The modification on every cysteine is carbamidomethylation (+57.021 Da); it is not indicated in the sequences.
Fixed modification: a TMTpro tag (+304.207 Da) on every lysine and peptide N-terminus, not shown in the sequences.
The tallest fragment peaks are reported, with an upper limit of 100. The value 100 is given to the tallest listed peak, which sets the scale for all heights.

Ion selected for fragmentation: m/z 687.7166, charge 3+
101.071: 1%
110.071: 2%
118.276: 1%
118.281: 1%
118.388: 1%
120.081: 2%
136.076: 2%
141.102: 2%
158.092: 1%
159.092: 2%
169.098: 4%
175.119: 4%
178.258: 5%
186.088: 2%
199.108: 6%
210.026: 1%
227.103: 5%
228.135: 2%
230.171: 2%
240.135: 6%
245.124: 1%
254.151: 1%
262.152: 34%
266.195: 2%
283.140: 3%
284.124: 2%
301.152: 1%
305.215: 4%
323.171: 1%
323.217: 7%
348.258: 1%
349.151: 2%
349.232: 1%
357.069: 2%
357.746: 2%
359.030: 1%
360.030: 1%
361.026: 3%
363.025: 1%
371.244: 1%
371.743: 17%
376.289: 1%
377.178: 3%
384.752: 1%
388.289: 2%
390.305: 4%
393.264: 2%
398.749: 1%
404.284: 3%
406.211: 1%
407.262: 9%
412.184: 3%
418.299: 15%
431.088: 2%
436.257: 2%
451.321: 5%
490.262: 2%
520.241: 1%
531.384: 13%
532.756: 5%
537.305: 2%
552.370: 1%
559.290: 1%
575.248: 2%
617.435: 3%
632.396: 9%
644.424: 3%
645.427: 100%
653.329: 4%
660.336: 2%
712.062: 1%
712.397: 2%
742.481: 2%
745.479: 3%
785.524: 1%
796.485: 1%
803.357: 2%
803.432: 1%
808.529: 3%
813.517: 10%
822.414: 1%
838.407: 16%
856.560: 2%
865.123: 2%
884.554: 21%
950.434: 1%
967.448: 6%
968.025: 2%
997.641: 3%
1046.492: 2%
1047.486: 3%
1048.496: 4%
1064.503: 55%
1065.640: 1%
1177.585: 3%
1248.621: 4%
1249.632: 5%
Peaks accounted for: none made
Peptide: no peptide assigned

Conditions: The sample derives from Mus musculus. Sample details: material: heart. The proteins underwent trypsin digestion. Measured on Orbitrap Fusion Lumos (HCD).